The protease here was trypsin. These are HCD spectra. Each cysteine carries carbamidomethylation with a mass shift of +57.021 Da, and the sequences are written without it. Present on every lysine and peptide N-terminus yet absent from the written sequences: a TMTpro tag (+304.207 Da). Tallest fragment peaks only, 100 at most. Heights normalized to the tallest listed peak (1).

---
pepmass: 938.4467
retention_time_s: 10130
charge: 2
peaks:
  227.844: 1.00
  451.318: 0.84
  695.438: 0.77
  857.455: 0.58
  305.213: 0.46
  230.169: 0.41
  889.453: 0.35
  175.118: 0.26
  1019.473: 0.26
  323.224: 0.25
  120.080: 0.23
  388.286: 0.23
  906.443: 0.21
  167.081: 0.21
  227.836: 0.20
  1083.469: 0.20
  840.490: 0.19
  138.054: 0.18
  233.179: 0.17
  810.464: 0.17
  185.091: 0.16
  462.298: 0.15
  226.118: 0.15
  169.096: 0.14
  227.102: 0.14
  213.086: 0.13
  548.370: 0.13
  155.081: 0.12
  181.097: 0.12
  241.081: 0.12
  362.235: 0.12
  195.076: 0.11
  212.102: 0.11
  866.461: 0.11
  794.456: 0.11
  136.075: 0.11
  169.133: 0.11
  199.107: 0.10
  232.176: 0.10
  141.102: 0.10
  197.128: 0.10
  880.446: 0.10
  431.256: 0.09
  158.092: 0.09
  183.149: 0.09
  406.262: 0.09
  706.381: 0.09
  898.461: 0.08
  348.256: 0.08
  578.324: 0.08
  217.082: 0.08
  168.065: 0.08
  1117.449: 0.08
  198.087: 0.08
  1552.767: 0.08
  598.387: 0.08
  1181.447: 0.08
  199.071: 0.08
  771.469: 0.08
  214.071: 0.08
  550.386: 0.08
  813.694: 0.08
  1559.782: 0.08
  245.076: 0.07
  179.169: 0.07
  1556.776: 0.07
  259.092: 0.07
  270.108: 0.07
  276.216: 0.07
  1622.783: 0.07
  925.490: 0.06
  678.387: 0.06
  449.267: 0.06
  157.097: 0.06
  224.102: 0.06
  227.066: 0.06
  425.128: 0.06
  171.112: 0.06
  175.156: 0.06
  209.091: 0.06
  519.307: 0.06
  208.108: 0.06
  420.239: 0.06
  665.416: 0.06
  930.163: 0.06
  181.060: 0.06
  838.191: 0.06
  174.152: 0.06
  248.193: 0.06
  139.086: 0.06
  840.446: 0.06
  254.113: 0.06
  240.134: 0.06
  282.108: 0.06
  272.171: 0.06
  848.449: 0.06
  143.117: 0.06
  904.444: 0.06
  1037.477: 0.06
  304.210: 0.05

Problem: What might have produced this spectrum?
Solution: GS[Phospho]FGAM[Oxidation]DDPFK 99%

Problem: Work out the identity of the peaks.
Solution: 120.080: F immonium, 305.213: tag ion, 362.235: b_1, 431.256: b_2-H3PO4, 451.318: y_1, 578.324: b_3-H3PO4, 598.387: y_2, 695.438: y_3, 706.381: b_5-H3PO4, 810.464: y_4, 889.453: parent-H3PO4(2+), 906.443: parent-CH4SO(2+), 925.490: y_5, 1083.469: b_8-H3PO4, 1117.449: b_8-CH4SO, 1181.447: b_8

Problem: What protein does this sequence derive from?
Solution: Epidermal growth factor receptor substrate 15-like 1 (EPS15L1, Q9UBC2), residues 592 to 602.

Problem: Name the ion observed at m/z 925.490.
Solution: The peak at m/z 925.490 belongs to y_5, i.e. the last 5 residues (DDPFK), charge 1+.